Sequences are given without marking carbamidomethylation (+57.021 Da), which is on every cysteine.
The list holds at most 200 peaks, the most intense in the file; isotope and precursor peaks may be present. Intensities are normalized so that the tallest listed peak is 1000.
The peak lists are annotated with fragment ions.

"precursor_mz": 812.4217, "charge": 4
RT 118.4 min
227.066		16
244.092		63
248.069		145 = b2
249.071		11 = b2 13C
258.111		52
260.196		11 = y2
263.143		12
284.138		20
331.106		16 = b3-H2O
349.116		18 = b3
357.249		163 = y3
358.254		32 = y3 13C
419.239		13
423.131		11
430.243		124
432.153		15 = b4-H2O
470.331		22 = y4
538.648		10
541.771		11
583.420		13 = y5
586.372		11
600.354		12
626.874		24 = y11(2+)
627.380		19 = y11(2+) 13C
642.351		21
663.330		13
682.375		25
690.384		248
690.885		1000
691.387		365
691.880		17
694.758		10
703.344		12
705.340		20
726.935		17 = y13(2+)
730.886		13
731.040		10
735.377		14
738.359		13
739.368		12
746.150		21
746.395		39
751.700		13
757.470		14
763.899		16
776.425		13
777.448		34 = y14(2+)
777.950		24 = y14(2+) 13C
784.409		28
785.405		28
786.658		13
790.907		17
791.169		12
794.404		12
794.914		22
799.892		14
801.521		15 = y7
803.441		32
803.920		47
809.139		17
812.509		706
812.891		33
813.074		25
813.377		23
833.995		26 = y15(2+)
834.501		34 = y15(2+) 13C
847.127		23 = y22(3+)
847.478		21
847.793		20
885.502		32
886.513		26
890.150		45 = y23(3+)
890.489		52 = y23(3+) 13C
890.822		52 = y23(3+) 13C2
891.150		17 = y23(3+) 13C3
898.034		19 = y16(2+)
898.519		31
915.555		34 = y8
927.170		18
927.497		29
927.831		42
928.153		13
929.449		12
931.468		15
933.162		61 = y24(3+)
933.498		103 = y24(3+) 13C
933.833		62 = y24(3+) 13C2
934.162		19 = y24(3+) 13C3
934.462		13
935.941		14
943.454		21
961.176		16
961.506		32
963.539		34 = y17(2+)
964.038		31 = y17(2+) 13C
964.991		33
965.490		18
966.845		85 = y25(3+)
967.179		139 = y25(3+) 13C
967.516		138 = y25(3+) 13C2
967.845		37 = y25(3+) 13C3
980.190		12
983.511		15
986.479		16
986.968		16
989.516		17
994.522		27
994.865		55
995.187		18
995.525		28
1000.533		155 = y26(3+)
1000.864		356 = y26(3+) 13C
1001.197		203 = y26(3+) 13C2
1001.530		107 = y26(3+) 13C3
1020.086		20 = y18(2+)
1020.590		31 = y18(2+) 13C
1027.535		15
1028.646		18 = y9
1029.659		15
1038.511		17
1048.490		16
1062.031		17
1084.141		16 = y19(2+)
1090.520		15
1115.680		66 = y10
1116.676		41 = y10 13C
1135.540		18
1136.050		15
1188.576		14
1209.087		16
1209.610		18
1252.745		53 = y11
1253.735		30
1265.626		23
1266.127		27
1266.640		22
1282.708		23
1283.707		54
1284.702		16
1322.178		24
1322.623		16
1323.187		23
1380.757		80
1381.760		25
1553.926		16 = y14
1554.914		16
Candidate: SCTTEEDQEKLMQITSLHSLNAFLLPIK (prob. 90%)
Formula: C141H232N36O47S2
Monoisotopic mass: 3245.6312 Da
Matched intensity: 37%
Bond coverage: 21 of 27
Precursor neutral mass: 3245.658 Da

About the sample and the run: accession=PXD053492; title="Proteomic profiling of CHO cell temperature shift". Source species: Cricetulus griseus. Digestion of the proteins employed trypsin. Run on Orbitrap Eclipse, fragmented with HCD.